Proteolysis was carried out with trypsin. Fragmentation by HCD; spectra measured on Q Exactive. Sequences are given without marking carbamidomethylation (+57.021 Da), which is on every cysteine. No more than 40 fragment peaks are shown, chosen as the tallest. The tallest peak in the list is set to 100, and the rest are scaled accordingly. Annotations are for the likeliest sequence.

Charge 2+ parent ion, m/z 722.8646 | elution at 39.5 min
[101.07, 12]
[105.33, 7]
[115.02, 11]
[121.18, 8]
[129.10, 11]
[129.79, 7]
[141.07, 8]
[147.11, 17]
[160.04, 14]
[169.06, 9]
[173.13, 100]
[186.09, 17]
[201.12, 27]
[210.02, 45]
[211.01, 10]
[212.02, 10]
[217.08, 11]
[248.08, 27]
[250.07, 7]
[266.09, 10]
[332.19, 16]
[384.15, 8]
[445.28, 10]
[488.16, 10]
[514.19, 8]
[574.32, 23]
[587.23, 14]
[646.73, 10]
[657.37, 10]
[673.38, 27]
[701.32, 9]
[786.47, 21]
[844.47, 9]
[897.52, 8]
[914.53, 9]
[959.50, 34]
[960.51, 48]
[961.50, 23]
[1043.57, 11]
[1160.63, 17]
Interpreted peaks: 101.07 imm(Q), 129.10 y1-H2O+, 147.11 y1+, 169.06 b2-NH3+, 186.09 b2+, 201.12 y2-NH3+, 332.19 y3+, 384.15 b4-H2O+, 445.28 y4+, 574.32 y5+, 673.38 y6+, 786.47 y7+, 914.53 y8+, 1043.57 y9+
Peptide candidates:
1. ANSEEQIVELNAK, probability 0.99
Modified residues: none; Molecular formula: C60H101N17O24; Calculated monoisotopic mass: 1443.7205 Da; Precursor error: -4.1 ppm; Measured neutral mass: 1443.715 Da; Residues the ladder does not order: A1-N2, S3-E4, N11-A12